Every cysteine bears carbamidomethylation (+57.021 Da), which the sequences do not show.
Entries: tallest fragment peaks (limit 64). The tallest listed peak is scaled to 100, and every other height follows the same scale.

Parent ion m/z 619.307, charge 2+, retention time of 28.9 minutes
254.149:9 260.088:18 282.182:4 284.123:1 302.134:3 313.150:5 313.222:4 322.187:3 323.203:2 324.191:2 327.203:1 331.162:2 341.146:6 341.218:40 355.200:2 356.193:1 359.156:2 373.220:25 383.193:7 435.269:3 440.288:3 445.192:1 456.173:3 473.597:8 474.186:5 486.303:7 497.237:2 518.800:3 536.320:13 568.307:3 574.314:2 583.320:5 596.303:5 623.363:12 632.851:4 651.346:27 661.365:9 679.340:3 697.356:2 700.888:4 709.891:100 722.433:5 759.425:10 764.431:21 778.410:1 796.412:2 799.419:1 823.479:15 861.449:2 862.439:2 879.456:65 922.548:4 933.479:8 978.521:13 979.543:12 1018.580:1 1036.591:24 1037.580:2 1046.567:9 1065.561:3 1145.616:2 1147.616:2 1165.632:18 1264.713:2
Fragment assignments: y2 +FR (322.187), y3 +L (435.269), y4 +T (536.320), y5 +D (651.346), y6 +I (764.431), y7 +D (879.456), y8 +V (978.521), y9 +S (1065.561), b3 +DGS (260.088), b4 +V (359.156), b5 +D (474.186), y7-H2O (861.449), b4-H2O (341.146), b5-H2O (456.173), a4 (331.162), internal SVD-H2O (284.123), internal SVD (302.134), internal DIDT (445.192)
Possible peptides:
#1 DGSVDIDTLFR: 99%
Modified residues: none; Elemental formula: C53H84N14O20; Theoretical neutral mass: 1236.5986 Da; Matched intensity: 33%; Bond coverage: 8 of 10; Measured neutral mass: 1236.599 Da; Order taken from the database: D1-G2, F10-R11
Apparently also in the isolation window: NLLVPGVEGGVTVHIPTR, charge 3, m/z 620.02; its peaks: b3 (341.218), y3 (373.220), b4 (440.288), y4 (486.303), y5 (623.363), y6 (722.433), y7 (823.479), y8 (922.548), y10 (1036.591), y11 (1165.632)

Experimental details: Cleavage enzyme: trypsin. Peptides were fragmented with HCD and the spectra were recorded on Orbitrap Exploris 480.